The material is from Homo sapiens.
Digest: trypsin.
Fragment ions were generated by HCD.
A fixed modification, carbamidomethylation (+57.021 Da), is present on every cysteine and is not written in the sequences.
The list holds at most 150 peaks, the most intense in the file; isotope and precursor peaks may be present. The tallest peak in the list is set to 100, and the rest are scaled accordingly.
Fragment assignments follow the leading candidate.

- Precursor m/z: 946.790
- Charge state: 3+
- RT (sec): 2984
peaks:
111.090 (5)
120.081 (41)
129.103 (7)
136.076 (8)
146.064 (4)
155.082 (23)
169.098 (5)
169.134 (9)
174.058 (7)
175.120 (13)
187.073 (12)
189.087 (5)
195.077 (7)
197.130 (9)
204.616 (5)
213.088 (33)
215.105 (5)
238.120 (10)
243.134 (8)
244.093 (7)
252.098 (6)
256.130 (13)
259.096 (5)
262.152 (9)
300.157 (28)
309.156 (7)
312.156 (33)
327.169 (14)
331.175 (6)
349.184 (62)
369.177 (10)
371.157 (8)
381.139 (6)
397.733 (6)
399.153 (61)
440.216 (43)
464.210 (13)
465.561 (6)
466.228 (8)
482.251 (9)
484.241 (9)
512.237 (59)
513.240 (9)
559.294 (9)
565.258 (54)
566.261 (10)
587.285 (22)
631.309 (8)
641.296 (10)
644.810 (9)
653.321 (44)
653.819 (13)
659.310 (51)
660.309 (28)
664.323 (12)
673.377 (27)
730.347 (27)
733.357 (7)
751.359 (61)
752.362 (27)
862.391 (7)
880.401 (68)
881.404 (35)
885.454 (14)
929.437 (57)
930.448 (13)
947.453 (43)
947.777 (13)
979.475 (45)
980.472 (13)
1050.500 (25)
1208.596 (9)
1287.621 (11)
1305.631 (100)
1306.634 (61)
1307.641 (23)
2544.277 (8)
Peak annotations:
175.120	y1
262.152	y2
349.184	y3
464.210	y4
565.258	y5
664.323	y6
751.359	y7
880.401	y8
979.475	y9
1050.500	y10
1305.631	y13
653.321	y13(2+)
331.175	y3-H2O
862.391	y8-H2O
1287.621	y13-H2O
644.810	y13-NH3(2+)
213.088	b2-H2O
399.153	b4-H2O
512.237	b5-H2O
659.310	b6-H2O
730.347	b7-H2O
929.437	b9-H2O
155.082	PG internal
169.098	AP internal
169.134	PV-CO internal
187.073	GE internal
197.130	PV internal
215.105	VD internal
238.120	PGT-H2O internal
243.134	EL internal
244.093	DQ internal
256.130	PGT internal
300.157	GEL internal
312.156	PVD internal
327.169	PGTA internal
440.216	PVDQ internal
587.285	PVDQF internal
120.081	Imm-F
513.240	b5-H2O isotope
566.261	y5 isotope
653.819	y13(2+) isotope
660.309	b6-H2O isotope
752.362	y7 isotope
881.404	y8 isotope
930.448	b9-H2O isotope
980.472	y9 isotope
1306.634	y13 isotope
1307.641	y13 2nd isotope
Candidate sequences:
- (+42.01)-TSGELFAQAPVDQFPGTAVESVTDSSR | probable
Elemental formula: C122H188N32O46; Monoisotopic mass: 2837.3355 Da; From protein: Adaptin ear-binding coat-associated protein 2 (NECAP2, Q9NVZ3)